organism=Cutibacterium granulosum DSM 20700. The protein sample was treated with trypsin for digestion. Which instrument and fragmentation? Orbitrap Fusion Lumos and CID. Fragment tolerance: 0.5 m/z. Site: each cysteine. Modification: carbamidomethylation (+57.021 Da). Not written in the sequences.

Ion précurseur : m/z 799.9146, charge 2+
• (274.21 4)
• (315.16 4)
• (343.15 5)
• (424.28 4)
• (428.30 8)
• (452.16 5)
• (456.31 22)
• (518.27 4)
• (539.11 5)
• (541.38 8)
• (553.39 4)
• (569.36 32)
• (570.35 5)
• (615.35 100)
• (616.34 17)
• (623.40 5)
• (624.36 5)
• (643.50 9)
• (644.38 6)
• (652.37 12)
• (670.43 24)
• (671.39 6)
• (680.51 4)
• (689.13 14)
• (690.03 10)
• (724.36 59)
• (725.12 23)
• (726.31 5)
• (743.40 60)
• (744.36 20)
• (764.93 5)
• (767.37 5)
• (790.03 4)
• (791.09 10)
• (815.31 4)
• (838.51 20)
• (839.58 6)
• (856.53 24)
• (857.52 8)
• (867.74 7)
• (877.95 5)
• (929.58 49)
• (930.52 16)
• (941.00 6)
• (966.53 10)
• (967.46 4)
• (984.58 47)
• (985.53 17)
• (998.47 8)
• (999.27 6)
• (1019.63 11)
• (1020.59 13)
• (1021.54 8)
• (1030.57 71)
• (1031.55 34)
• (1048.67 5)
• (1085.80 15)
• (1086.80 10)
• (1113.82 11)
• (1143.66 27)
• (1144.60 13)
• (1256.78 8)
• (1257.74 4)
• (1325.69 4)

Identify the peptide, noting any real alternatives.
AGDVLITWQPDEVR [very strong]

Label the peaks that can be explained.
y2 = 274.21, y4 = 518.27, y5 = 615.35, y6 = 743.40, y7 = 929.58, y8 = 1030.57, y9 = 1143.66, y10 = 1256.78, b4 = 343.15, b5 = 456.31, b6 = 569.36, b7 = 670.43, b8 = 856.53, b9 = 984.58, b12 = 1325.69, b7-H2O = 652.37, b8-H2O = 838.51, b9-H2O = 966.53, a4 = 315.16, a5 = 428.30, a6 = 541.38, parent-H2O++ = 791.09, b6 iso1 = 570.35, y5 iso1 = 616.34, b7 iso1 = 671.39, y6 iso1 = 744.36, b8-H2O iso1 = 839.58, b8 iso1 = 857.52, y7 iso1 = 930.52, b9 iso1 = 985.53, y8 iso1 = 1031.55, y9 iso1 = 1144.60, y10 iso1 = 1257.74

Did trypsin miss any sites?
Missed cleavages: none.

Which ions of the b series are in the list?
b4, b5, b6, b7, b8, b9 and b12.

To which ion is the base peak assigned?
For m/z 615.35, the assignment is y5: the last 5 residues (PDEVR), charge 1+.

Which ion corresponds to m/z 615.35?
m/z 615.35: y5, the last 5 residues (PDEVR), charge 1+.